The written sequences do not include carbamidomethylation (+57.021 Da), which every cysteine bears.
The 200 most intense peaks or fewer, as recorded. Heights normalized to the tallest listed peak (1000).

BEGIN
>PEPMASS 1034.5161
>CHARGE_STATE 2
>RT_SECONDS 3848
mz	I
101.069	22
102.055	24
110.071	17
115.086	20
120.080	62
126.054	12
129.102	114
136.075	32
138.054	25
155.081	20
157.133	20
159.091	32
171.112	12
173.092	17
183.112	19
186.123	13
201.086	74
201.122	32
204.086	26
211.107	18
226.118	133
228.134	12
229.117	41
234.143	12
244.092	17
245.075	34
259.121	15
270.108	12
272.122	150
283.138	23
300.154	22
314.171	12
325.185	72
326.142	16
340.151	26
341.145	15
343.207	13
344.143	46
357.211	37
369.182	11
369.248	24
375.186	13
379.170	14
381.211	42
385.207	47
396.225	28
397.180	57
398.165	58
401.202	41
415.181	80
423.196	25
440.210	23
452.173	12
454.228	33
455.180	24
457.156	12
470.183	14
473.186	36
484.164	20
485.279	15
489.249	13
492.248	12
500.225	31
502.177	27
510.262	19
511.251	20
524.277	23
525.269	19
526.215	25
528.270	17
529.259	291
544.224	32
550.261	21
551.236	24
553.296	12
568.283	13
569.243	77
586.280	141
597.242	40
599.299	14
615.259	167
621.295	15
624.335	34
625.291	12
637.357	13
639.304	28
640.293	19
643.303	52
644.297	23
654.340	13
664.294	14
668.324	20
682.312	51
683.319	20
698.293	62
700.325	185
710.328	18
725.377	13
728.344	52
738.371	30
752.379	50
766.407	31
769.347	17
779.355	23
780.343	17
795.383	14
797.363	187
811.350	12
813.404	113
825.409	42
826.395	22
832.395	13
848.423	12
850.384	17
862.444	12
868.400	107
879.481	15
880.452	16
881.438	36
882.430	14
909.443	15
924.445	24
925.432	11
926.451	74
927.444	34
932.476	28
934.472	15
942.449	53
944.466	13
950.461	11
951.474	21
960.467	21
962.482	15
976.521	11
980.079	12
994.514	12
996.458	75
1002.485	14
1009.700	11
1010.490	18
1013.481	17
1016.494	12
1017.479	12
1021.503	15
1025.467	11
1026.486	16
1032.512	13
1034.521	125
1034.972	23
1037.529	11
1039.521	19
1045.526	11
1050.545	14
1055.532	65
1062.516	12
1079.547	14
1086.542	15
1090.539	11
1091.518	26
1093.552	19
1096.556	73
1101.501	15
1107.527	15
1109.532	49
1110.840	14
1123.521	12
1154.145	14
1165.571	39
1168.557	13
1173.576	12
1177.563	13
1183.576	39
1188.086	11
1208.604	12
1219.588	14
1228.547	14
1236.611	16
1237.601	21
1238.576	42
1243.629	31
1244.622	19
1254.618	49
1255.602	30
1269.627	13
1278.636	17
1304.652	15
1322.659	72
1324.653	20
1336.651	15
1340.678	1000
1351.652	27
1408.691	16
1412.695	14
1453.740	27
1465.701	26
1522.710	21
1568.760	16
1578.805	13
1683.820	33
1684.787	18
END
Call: AEAIDDIPFGITSNSGVFSK (99%)
Calculated monoisotopic mass: 2067.0161 Da; Precursor mass error: +0.8 ppm; Explained intensity: 35%; Bond coverage: 15 of 19; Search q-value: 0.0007; Source protein: Protein disulfide-isomerase (P4hb, P09103); Position in protein: 178-197; Protein's organism: Mus musculus; Precursor neutral mass: 2067.018 Da; Order taken from the database: A1-E2, S15-V17, S19-K20
Peak labels: E immonium at 102.055 | F immonium at 120.080 | y1-H2O at 129.102 | a2 at 173.092 | b2 at 201.086 | y2 at 234.143 | b3 at 272.122 | int(AID) at 300.154 | int(EAI) at 314.171 | int(IDD) at 344.143 | a4 at 357.211 | y3 at 381.211 | b4 at 385.207 | int(AIDD) at 415.181 | b5 at 500.225 | b6-H2O at 597.242 | b6 at 615.259 | y6 at 624.335 | b7-H2O at 710.328 | b7 at 728.344 | y7 at 738.371 | b8 at 825.409 | y9 at 926.451 | y18(2+) at 934.472 | y10 at 1039.521 | y11-NH3 at 1079.547 | y11 at 1096.556 | b12 at 1243.629 | b12 iso1 at 1244.622 | y13-H2O at 1322.659 | y13 at 1340.678 | y14 at 1453.740 | y16 at 1683.820

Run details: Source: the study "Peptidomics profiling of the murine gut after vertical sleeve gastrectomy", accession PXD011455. The biological material was derived from Mus musculus. Sample conditions: extract: 80% acetonitrile supernatant, HLB solid phase extraction, reduced and alkylated peptides. Take into account that no protease digestion was applied to these peptides. Instrument for these spectra: Q Exactive.